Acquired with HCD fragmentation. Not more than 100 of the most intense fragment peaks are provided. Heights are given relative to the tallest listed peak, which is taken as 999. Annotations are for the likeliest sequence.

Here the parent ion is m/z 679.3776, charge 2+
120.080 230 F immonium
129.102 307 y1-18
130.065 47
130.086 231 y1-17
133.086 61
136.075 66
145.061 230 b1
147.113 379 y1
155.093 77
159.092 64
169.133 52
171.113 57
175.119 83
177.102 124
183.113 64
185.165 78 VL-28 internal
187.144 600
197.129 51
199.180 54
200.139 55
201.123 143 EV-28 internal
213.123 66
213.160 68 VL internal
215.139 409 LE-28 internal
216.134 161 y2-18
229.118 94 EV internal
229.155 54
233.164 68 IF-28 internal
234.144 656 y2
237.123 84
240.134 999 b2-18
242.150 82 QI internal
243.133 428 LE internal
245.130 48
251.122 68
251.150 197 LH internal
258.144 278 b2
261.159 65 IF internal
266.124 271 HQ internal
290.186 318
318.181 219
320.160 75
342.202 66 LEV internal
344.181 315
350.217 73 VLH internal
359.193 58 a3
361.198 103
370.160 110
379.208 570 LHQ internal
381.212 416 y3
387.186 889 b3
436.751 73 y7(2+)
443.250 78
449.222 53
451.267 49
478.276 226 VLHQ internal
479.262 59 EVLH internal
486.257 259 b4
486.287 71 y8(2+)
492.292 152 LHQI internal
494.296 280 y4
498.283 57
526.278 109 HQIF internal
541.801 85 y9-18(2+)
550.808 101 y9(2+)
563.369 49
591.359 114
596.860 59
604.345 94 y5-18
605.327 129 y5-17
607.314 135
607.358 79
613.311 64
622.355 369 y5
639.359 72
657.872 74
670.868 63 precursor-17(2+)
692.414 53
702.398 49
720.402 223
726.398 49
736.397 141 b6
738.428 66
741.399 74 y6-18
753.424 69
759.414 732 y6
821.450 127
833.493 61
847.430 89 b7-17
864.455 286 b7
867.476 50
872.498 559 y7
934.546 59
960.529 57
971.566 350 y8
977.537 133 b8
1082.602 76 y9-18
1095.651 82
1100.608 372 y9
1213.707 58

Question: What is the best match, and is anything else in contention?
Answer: [Carbamyl]-TLEVLHQIFSK
Certainty: confident, 99%
Next best: none found

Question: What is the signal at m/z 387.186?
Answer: m/z 387.186 is labelled b3, which refers to the first 3 residues (TLE), charge 1+.

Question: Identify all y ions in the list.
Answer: y1, y2, y3, y4, y5, y6, y7, y8 and y9.

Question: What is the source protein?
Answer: Polypyrimidine tract-binding protein 3 (PTBP3, O95758), residues 194 to 204.